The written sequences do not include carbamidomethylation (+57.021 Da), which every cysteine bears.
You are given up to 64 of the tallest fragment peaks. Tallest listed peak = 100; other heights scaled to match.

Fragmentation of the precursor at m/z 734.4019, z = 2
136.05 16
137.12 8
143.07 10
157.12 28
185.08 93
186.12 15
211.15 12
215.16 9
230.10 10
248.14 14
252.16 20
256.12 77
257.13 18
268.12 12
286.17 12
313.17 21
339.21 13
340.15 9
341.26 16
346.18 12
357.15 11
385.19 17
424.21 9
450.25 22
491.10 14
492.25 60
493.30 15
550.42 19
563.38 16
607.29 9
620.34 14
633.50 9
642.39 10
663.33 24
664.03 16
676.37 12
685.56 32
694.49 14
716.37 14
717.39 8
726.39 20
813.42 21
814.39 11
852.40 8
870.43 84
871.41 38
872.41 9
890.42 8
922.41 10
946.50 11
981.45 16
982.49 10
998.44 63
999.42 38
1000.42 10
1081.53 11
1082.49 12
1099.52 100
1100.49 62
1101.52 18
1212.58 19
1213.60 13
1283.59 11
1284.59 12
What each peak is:
- y9, 1099.52
- y1 or b2, 185.08
- y7, 870.43
- b3, 256.12
- y8, 998.44
- y9 iso1, 1100.49
- y7 iso1, 871.41
- y8 iso1, 999.42
- a2, 157.12
- y3, 450.25
- y2, 313.17
- y6, 813.42
- y5, 726.39
- y9^2, 550.42
- y10, 1212.58
- y8-NH3, 981.45
- a4, 341.26
- y4, 563.38
- imm(Y), 136.05
- y10 iso1, 1213.60
- y9-NH3, 1082.49
- y9-H2O, 1081.53
- y6 iso1, 814.39
- y11 or b12, 1283.59
- y8-NH3 iso1, 982.49
- y11^2 or b12^2, 642.39
- y7-H2O, 852.40
Rank 1: LAALTQGSYLHQR[Label:13C(6)15N(4)]
Match probability: 0.99
Alternative assignments: none in contention
Modified residues: a heavy SILAC label on R13
Error: +1.6 ppm
Intensity explained: 62%
Backbone bonds with an ion: 9 of 12
Order not shown by the fragments: L1-A3, Q12-R13

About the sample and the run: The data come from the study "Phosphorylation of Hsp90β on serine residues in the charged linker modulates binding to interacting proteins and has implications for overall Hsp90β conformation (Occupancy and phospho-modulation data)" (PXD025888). Source organism: Homo sapiens. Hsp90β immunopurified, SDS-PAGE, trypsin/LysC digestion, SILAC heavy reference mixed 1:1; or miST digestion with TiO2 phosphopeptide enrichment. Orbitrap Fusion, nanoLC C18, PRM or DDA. Source instrument: Orbitrap Fusion. Fragment tolerance: 0.5 m/z.